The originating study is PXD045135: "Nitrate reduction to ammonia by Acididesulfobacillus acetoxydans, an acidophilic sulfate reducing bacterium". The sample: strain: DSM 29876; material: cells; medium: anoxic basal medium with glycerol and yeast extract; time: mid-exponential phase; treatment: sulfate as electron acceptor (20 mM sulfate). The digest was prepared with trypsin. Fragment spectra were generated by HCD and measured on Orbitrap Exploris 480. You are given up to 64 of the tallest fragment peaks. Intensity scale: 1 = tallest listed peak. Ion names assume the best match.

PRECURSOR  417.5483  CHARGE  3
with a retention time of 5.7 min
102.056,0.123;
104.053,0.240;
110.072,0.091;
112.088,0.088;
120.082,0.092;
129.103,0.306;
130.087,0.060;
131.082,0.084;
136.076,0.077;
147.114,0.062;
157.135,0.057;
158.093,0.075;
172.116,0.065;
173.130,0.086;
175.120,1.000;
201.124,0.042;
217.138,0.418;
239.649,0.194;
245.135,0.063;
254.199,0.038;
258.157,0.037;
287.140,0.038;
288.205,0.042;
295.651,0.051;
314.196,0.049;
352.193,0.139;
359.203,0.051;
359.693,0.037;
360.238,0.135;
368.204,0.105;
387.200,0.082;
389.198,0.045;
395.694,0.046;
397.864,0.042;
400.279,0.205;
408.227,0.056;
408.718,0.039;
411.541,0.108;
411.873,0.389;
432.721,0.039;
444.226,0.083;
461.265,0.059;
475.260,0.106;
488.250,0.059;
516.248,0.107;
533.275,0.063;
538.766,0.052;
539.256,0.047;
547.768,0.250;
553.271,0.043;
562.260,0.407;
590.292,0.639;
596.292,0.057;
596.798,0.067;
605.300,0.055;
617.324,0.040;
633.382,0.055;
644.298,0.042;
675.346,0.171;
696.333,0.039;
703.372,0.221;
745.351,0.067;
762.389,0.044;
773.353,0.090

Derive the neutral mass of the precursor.
With 1.00728 as the proton mass, (m/z − 1.00728) × 3 = 1249.623 Da.

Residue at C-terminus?
Arginine, symbol R.

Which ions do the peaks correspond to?
imm E 102.056, imm R-NH3 112.088, imm F 120.082, y1-NH3 158.093, y1 175.120, y3²⁺ 239.649, b2 258.157, y4-NH3²⁺ 295.651, y2-NH3 314.196, a3 359.203, y5-NH3²⁺ 359.693, y5²⁺ 368.204, b3 387.200, precursor-H2O³⁺ 411.541, precursor-NH3³⁺ 411.873, y6²⁺ 432.721, y3-NH3 461.265, a4 488.250, b4 516.248, b8²⁺ 538.766, y8-NH3²⁺ 539.256, y8²⁺ 547.768, b5 644.298, a6 745.351, b6 773.353

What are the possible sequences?
1. RTEEQEFRR 0.99

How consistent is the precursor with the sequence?
The theoretical value, m/z 417.5461, yields a relative error of +5.4 ppm.